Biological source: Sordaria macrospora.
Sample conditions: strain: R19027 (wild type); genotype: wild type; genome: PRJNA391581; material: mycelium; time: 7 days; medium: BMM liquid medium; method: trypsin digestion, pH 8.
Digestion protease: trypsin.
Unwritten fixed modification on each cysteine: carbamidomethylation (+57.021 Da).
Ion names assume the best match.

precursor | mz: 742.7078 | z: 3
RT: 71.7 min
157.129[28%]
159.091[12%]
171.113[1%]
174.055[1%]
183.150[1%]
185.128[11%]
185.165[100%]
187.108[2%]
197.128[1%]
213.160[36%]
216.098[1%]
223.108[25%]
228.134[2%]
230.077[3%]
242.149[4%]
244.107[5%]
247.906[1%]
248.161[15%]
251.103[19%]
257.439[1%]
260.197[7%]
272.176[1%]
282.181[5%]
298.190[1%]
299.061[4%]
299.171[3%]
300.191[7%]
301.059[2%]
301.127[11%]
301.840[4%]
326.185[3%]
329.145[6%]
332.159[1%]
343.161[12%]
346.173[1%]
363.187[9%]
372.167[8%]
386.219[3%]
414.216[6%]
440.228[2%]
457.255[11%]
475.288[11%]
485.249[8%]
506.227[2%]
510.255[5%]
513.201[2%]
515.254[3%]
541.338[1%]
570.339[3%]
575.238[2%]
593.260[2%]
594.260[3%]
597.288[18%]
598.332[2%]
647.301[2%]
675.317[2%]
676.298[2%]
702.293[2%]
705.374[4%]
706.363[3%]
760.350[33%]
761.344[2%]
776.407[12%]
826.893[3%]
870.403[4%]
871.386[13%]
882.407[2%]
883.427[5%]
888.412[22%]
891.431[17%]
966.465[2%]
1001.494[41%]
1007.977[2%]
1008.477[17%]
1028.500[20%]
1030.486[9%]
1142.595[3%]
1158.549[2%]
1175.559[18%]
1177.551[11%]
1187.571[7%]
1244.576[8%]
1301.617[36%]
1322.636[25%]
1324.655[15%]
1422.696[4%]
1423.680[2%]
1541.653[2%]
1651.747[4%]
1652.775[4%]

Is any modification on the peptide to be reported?
No, there is none to report.

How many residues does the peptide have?
19 amino acid residues.

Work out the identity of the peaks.
y2 +IK at 260.197, y4 +SQ at 475.288, y6 +TE at 705.374, y7 +A at 776.407, y9 +HD at 1028.500, y10 +F at 1175.559, y11 +F at 1322.636, b2 +LV at 213.160, b3 +S at 300.191, y10-NH3 at 1158.549, y13-NH3++ at 760.350, b3-H2O at 282.181, a2 at 185.165, int NDV at 329.145, int LND at 343.161, int YLND at 506.227

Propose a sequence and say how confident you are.
LVSYLNDVFFHDATESQIK
Assignment confidence: very strong, 99%
Probable second peptide in the scan: ALGGWLQYSFDTK (2+, m/z 743.37): b2 at 185.128, b3 at 242.149, y2 at 248.161, b4 at 299.171, y3 at 363.187, b5 at 485.249, y4 at 510.255, y5 at 597.288, b6 at 598.332, y7 at 888.412, y8 at 1001.494, y9 at 1187.571, y11 at 1301.617